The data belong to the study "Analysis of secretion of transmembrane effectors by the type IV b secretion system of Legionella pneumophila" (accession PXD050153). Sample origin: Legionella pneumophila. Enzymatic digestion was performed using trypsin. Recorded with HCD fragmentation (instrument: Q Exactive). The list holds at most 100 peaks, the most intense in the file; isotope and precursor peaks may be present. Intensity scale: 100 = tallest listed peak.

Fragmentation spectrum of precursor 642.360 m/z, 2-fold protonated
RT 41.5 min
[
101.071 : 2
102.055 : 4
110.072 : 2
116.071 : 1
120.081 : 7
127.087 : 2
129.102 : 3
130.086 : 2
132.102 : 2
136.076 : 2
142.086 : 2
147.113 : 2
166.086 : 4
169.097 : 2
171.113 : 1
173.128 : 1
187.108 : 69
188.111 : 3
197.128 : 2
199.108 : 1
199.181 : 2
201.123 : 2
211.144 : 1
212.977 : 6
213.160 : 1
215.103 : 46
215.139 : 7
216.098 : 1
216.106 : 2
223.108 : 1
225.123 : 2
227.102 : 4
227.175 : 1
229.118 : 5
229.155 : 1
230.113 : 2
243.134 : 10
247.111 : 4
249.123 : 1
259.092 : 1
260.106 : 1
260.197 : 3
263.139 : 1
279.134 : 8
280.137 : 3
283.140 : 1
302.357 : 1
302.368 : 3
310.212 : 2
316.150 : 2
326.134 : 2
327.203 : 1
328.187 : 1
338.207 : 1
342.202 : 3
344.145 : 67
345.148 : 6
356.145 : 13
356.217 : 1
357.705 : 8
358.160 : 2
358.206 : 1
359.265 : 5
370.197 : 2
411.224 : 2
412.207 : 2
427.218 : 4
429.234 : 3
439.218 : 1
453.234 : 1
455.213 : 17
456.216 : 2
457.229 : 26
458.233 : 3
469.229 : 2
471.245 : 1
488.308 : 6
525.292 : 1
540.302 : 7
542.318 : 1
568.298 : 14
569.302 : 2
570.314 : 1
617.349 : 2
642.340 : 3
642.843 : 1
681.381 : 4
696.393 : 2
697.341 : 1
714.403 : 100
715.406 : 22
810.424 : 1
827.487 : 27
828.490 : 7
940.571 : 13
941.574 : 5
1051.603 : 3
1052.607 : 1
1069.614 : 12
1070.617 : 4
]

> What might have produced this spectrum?
DVELIPEEVLK - very high

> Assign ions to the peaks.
[(102.06, "immonium E"), (129.10, "y1-18"), (130.09, "y1-17"), (147.11, "y1"), (187.11, "a2"), (188.11, "a2 13C"), (199.11, "int PE-28"), (199.18, "int LI-28"), (201.12, "int VE-28"), (211.14, "int IP"), (213.16, "int VL"), (215.10, "b2"), (215.14, "int EL-28"), (216.11, "b2 13C"), (225.12, "int EL-18"), (227.10, "int PE"), (227.18, "int LI"), (229.12, "int VE"), (243.13, "int EL"), (259.09, "int EE"), (260.20, "y2"), (316.15, "a3"), (326.13, "b3-18"), (338.21, "int ELI-18"), (342.20, "int VEL"), (344.15, "b3"), (345.15, "b3 13C"), (356.15, "int PEE"), (356.22, "int ELI"), (357.71, "y6^2+"), (358.16, "int EEV"), (358.21, "y6^2+ 13C"), (359.27, "y3"), (429.23, "a4"), (439.22, "b4-18"), (455.21, "int PEEV"), (456.22, "int PEEV 13C"), (457.23, "b4"), (458.23, "b4 13C"), (469.23, "int IPEE"), (471.25, "int EEVL"), (488.31, "y4"), (542.32, "a5"), (568.30, "int PEEVL"), (569.30, "int PEEVL 13C"), (570.31, "b5"), (617.35, "y5"), (696.39, "y6-18"), (714.40, "y6"), (715.41, "y6 13C"), (827.49, "y7"), (828.49, "y7 13C"), (940.57, "y8"), (941.57, "y8 13C"), (1051.60, "y9-18"), (1052.61, "y9-18 13C"), (1069.61, "y9"), (1070.62, "y9 13C")]

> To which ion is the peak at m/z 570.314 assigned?
The peak at m/z 570.314 is the ion b5, which here means the first 5 residues (DVELI), charge 1+.

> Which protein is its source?
Uncharacterized protein (NCTC12000_01355, A0A378K3M2), residues 29 to 39 (shared; other genes: 1).

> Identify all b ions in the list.
b2, b3, b4 and b5.

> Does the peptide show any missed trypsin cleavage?
None present.